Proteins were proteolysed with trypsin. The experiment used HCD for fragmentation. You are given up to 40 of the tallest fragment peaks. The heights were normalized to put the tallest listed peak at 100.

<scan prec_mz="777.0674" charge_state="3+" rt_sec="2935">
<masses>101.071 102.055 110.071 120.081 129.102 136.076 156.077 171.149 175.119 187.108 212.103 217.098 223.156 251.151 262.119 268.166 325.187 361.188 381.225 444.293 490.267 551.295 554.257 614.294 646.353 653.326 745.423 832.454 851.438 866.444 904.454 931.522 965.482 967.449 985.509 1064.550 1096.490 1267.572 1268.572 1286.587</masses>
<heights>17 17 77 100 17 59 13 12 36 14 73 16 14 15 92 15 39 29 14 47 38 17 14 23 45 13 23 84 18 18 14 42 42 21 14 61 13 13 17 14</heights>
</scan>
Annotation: 102.055 [immonium E] | 110.071 [immonium H] | 120.081 [immonium F] | 175.119 [y1] | 187.108 [int(VS)] | 262.119 [b2] | 361.188 [b3] | 444.293 [y4] | 646.353 [y6] | 745.423 [y7] | 832.454 [y8] | 931.522 [y9] | 1267.572 [b12-H2O] | 1268.572 [b12-H2O isotope]
Call: FNVVSEAHNEGTIVSVSDGVIR
Conf.: 0.90
Lower-ranked matches: -
Modifications: none
Calculated monoisotopic mass: 2328.1710 Da
Cleavages seen: 8 of 21
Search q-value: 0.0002
Peptide ends: one end was not made by the enzyme
Order not fixed by the main ion series: F1-N2, V4-I13, S17-D18, G19-I21